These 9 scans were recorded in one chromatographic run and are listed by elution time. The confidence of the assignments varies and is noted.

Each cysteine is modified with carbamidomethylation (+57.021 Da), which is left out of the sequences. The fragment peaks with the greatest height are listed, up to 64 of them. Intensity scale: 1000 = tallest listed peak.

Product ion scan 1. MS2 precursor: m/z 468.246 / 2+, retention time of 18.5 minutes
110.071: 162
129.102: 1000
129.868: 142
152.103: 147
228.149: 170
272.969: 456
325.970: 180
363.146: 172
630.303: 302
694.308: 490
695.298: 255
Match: KLTEAM(ox)NL
Reliability: toss-up, 60%
Identified fragments:
694.308: y6+

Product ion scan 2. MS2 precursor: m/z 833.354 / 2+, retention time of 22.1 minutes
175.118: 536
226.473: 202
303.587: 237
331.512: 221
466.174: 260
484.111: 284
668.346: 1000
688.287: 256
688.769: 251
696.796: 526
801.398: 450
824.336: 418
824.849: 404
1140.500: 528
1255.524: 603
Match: LCHDNNEDHQLDR
Reliability: very likely, 90%
PTMs: only the fixed ones
Formula: C65H100N24O26S
Intensity explained: 56%
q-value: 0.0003
Identified fragments:
175.118: y1+
668.346: y5+
1140.500: y9+
1255.524: y10+
696.796: y11++
688.287: y11-NH3++

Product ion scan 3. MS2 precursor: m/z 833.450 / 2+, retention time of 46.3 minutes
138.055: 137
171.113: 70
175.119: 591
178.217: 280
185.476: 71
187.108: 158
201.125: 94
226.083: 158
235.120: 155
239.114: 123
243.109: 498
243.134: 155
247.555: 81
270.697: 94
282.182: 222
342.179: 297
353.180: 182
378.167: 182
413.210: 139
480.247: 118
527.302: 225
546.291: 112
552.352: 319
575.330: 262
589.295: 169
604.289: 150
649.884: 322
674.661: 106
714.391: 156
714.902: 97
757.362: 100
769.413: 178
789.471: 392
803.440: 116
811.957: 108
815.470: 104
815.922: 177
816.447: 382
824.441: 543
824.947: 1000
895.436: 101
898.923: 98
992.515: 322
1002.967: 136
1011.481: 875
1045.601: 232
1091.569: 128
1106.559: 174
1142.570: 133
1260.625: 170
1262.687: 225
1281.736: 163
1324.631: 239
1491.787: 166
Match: HTEHVFALRPVGFR
Reliability: very likely, 90%
PTMs: none
Formula: C77H116N24O18
Intensity explained: 33%
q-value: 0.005
Identified fragments:
175.119: y1+
575.330: y5+
649.884: y11++
714.391: y12++
239.114: b2+
604.289: b5+
1091.569: b9+
546.291: b9++
1491.787: b13+
1045.601: y9-NH3+
1281.736: y11-NH3+
824.441: precursor-H2O++
824.947: precursor-NH3++

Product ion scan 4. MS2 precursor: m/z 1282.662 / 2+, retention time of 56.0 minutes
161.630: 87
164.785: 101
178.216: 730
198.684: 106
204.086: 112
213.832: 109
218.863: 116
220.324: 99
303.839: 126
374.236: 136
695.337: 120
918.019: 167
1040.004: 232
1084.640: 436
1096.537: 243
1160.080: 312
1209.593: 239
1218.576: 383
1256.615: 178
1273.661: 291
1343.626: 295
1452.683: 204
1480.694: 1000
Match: ALCAEADRLQQSHPLSATQIQVK
Reliability: very likely, 90%
PTMs: only the fixed ones
Formula: C108H182N34O36S
Intensity explained: 50%
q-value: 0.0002
Identified fragments:
374.236: y3+
1084.640: y10+
1256.615: b11+
1343.626: b12+
1480.694: b13+
1160.080: b21++
1209.593: b22++
1273.661: precursor-H2O++

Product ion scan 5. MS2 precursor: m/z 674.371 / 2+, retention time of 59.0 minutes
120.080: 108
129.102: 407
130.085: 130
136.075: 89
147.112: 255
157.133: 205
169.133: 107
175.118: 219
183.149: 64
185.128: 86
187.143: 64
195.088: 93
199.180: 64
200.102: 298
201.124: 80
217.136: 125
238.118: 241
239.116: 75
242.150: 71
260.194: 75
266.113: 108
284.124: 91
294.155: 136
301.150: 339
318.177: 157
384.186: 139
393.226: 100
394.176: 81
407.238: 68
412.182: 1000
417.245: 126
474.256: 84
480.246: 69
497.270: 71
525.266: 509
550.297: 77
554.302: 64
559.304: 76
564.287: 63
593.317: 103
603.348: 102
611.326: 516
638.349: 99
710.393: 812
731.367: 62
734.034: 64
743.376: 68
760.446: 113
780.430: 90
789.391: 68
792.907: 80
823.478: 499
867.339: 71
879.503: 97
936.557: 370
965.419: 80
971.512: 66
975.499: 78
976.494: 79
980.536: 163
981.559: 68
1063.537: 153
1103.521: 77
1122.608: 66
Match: (pyro)-QTAQLIVGHVGNK
Reliability: near certain, 99%
PTMs: cyclisation to pyroglutamate on the N-terminus
Formula: C59H98N18O18
Intensity explained: 64%
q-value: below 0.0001
Identified fragments:
147.112: y1+
318.177: y3+
417.245: y4+
554.302: y5+
611.326: y6+
710.393: y7+
823.478: y8+
936.557: y9+
284.124: b3+
412.182: b4+
525.266: b5+
638.349: b6+
129.102: y1-H2O+
130.085: y1-NH3+
301.150: y3-NH3+
266.113: b3-H2O+
394.176: b4-H2O+
384.186: a4+
497.270: a5+
195.088: internal GH
200.102: internal AQ
242.150: internal QL
294.155: internal VGH
393.226: internal VGHV
407.238: internal IVGH

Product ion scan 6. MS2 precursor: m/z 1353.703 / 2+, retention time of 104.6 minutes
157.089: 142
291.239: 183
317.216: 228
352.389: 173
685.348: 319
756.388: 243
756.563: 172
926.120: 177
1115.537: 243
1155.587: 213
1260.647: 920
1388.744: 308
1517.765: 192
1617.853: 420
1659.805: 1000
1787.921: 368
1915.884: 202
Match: SLQENIAYGLTQKPTMEEITAAAVK
Reliability: very likely, 90%
PTMs: none
Formula: C118H196N30O40S
Intensity explained: 44%
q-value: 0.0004
Identified fragments:
317.216: y3+
1260.647: y12+
1388.744: y13+
1617.853: y15+
685.348: b6+
756.388: b7+

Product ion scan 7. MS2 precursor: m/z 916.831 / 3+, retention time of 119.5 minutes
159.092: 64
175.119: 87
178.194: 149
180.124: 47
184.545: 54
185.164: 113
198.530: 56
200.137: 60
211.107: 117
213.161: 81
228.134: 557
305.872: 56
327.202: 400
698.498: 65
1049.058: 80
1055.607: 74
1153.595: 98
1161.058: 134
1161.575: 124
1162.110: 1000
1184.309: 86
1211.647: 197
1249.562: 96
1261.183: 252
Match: VQVVPESDVVEVYLHPGAVVFGRPR
Reliability: very likely, 90%
PTMs: none
Formula: C126H198N34O35
Intensity explained: 72%
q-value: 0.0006
Identified fragments:
175.119: y1+
1055.607: y10+
1049.058: y19++
1162.110: y21++
1211.647: y22++
1261.183: y23++
228.134: b2+
327.202: b3+
1153.595: y21-NH3++
211.107: b2-NH3+
200.137: a2+

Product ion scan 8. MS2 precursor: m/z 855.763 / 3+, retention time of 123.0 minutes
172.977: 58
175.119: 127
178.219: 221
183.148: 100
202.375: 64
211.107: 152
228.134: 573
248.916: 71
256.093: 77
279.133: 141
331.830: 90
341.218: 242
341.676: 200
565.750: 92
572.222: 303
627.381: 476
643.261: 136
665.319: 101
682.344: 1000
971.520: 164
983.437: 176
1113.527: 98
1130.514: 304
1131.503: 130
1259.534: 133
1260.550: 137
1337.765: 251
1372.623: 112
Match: VQIVSIKDYFLEFEGDPHCLR
Reliability: very likely, 90%
PTMs: only the fixed ones
Formula: C117H177N29O34S
Intensity explained: 56%
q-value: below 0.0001
Identified fragments:
175.119: y1+
682.344: y5+
341.676: y5++
983.437: y8+
1130.514: y9+
565.750: y9++
1259.534: y10+
1372.623: y11+
228.134: b2+
341.218: b3+
665.319: y5-NH3+
211.107: b2-NH3+

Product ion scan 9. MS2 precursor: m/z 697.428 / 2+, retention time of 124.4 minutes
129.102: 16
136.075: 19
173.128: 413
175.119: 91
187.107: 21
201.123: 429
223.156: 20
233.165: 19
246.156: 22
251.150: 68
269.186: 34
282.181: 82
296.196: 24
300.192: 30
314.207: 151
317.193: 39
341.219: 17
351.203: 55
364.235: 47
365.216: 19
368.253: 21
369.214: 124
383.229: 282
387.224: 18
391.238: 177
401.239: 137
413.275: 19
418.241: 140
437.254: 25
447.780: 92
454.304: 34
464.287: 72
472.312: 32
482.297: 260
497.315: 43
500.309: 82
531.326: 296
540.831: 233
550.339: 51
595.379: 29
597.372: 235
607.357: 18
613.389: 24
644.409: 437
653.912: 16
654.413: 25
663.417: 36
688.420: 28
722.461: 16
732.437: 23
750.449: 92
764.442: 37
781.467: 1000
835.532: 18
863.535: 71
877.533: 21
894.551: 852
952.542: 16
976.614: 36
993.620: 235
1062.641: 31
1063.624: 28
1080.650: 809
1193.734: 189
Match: SLISVIHLITAAR
Reliability: near certain, 99%
PTMs: none
Formula: C63H112N18O17
Intensity explained: 93%
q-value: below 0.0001
Identified fragments:
175.119: y1+
246.156: y2+
317.193: y3+
418.241: y4+
531.326: y5+
644.409: y6+
781.467: y7+
391.238: y7++
894.551: y8+
447.780: y8++
993.620: y9+
497.315: y9++
1080.650: y10+
540.831: y10++
1193.734: y11+
597.372: y11++
653.912: y12++
201.123: b2+
314.207: b3+
401.239: b4+
500.309: b5+
613.389: b6+
750.449: b7+
863.535: b8+
976.614: b9+
764.442: y7-NH3+
877.533: y8-NH3+
1062.641: y10-H2O+
1063.624: y10-NH3+
296.196: b3-H2O+
383.229: b4-H2O+
482.297: b5-H2O+
595.379: b6-H2O+
732.437: b7-H2O+
173.128: a2+
472.312: a5+
688.420: precursor-H2O++
187.107: internal SV
223.156: internal IH-CO
251.150: internal IH
282.181: internal ISV-H2O
300.192: internal ISV
364.235: internal IHL
413.275: internal LISV
437.254: internal SVIH
654.413: y12++ isotope

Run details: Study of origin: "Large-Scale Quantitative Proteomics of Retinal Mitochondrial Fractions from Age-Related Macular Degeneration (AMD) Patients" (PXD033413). The specimen is from Homo sapiens. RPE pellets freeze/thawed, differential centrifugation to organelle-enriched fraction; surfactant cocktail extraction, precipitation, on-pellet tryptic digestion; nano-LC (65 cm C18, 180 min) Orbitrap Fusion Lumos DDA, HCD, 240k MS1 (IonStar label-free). Sample details: material: retinal pigment epithelium, organelle-enriched fraction; clinical group: no AMD (Minnesota Grading System stage 1). Enzymatic digestion was performed using trypsin. These spectra were measured on Orbitrap Fusion Lumos.